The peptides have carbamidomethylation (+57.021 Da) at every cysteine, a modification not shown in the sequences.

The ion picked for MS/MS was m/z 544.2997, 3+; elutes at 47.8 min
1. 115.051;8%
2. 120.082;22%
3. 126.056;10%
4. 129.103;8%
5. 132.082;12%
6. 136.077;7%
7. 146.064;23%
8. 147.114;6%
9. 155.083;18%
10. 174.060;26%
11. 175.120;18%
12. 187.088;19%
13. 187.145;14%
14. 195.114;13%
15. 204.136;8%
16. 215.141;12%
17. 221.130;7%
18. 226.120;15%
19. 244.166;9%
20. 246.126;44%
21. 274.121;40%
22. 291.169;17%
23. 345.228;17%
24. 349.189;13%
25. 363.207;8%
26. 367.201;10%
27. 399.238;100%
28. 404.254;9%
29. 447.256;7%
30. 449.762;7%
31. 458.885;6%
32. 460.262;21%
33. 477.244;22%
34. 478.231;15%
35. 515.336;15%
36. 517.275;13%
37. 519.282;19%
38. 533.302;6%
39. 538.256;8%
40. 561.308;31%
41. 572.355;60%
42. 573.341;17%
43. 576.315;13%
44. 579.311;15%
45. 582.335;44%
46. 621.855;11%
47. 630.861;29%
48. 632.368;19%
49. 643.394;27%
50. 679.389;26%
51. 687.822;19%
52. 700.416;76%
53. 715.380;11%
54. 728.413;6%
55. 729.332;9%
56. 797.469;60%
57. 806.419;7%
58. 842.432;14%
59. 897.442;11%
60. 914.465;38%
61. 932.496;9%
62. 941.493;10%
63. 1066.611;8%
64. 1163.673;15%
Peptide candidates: {"SWPPPPATPGAGGLAVR": 0.99}
Precursor mass error: +8.9 ppm
Cleavages seen: 12 of 16
Precursor neutral mass: 1629.877 Da
Marked peaks: 399.238 = y_9++ | 700.416 = y_8 | 572.355 = y_6 | 797.469 = y_9 | 246.126 = a_2 | 582.335 = y_13++ | 274.121 = b_2 | 561.308 = internal PPPPAT | 630.861 = y_14++ | 643.394 = y_7 | 679.389 = y_15++ | 460.262 = internal PPPPA | 175.120 = y_1 | 155.083 = internal PG | 345.228 = y_3 | 226.120 = internal PGA | 515.336 = y_5 | 195.114 = internal PP | 621.855 = y_14-H2O++ | 367.201 = internal PPAT | 1066.611 = y_12 | 115.051 = internal GG | 363.207 = internal PPPA | 449.762 = y_10++

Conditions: Organism of origin: Homo sapiens. Fragmentation used: HCD.